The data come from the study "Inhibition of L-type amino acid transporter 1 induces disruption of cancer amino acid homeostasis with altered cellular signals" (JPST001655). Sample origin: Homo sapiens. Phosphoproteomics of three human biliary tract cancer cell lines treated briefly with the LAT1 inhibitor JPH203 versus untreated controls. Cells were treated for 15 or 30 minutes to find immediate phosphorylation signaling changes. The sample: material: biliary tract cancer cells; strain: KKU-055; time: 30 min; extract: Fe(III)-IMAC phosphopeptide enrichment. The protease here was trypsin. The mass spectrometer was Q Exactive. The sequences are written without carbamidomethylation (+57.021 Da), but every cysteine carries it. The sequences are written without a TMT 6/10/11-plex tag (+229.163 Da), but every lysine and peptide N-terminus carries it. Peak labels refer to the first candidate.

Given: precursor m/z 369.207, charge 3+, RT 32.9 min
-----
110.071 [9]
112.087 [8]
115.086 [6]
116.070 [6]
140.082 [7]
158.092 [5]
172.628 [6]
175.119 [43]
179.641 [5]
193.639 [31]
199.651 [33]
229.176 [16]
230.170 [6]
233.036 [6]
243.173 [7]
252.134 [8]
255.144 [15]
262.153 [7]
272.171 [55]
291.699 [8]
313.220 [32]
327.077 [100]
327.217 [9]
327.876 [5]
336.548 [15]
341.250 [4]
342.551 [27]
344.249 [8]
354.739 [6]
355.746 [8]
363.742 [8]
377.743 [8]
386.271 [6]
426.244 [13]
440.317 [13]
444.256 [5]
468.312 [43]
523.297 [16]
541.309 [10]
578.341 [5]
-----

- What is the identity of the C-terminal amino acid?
  Residue: arginine (R).

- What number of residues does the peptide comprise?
  7 residues in total.

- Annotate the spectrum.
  {"272.171": "y2", "175.119": "y1", "468.312": "b2-NH3", "193.639": "b1++", "523.297": "y5-H3PO4", "336.548": "p-H3PO4+++", "255.144": "y2-NH3", "426.244": "y4-H3PO4", "327.217": "b4++", "291.699": "b3++", "112.087": "immonium R-NH3", "243.173": "b2++", "262.153": "y5-H3PO4++", "386.271": "b1", "230.170": "intact tag", "158.092": "y1-NH3"}

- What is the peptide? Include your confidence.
    RVPAT[+79.9663]PR (near certain)

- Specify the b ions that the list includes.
  b1, b2, b3 and b4.